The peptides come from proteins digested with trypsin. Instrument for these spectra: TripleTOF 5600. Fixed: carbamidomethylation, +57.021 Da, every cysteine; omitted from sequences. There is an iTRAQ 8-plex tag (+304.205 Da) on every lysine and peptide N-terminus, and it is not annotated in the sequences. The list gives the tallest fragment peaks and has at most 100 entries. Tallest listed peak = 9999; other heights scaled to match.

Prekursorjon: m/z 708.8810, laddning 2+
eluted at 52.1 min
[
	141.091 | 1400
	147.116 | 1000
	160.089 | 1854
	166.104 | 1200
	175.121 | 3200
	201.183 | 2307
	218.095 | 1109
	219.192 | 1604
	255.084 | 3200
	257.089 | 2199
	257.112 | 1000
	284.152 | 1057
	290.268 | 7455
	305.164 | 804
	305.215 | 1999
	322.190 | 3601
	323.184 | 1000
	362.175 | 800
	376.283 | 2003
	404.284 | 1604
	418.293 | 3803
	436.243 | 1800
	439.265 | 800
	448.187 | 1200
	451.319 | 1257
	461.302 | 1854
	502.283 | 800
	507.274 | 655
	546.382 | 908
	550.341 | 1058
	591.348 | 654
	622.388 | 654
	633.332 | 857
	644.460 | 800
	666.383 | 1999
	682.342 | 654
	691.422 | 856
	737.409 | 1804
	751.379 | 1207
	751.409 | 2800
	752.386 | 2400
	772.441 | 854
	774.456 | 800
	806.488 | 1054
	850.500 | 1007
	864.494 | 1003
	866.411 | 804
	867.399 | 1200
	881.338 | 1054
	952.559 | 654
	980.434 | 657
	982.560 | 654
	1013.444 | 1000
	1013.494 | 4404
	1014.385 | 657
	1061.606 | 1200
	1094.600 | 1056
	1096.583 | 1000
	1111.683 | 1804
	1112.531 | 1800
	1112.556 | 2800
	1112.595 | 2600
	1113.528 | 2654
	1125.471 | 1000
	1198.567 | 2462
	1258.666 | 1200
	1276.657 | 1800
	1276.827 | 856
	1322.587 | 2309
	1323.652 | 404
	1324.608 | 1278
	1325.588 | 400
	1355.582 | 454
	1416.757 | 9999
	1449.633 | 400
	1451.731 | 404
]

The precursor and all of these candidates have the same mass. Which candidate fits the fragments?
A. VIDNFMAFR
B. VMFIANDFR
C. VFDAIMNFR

C; VFDAIMNFR.

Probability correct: 99%
Labelled peaks: y1 175.121; y2-NH3 305.164; cleaved tag 305.215; y2 322.190; a1 376.283; b1 404.284; b3 666.383; b4 737.409; y6 751.379; b5 850.500; y7 866.411; y8 1013.494